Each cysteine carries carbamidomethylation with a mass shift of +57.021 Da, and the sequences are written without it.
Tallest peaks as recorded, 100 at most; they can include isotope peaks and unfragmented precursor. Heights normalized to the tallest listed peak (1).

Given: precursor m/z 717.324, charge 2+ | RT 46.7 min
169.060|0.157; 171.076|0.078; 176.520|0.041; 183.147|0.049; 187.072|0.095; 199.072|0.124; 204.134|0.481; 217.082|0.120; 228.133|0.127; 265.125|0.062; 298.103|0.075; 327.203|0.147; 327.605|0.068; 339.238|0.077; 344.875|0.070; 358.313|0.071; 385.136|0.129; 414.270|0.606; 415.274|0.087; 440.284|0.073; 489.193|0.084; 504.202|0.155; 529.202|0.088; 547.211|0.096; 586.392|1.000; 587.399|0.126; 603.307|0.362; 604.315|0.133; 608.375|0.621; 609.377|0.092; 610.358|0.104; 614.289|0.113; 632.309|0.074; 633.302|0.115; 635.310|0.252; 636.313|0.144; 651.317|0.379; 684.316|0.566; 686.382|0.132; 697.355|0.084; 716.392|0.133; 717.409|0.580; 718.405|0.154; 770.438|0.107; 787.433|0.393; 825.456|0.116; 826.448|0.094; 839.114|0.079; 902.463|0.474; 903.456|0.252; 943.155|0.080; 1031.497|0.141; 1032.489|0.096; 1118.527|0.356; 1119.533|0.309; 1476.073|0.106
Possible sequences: {"EGESEDTGNTPIKG": 0.99}
Modified residues: none | Formula: C57H92N16O27 | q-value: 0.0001 | Species: Bdellovibrio bacteriovorus | Residues whose order the peaks leave open: E1-G2, G8-T10, P11-I12, K13-G14
Ion assignments: 204.13 (y2 +KG), 414.27 (y4 +PI), 686.38 (y7 +GNT), 787.43 (y8 +T), 902.46 (y9 +D), 1031.50 (y10 +E), 1118.53 (y11 +S), 187.07 (b2 +EG), 169.06 (b2-H2O), 298.10 (b3-H2O), 385.14 (b4-H2O), 339.24 (int PIK), 440.28 (int TPIK), 415.27 (y4 iso1), 1119.53 (y11 iso1)

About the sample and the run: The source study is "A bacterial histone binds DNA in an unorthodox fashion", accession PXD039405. Sample conditions: organism: Bdellovibrio bacteriovorus; material: cells; extract: whole cell extract; method: Q Exactive, HCD, 120 min gradient. Proteins were cut into peptides with trypsin. Which fragmentation method? HCD.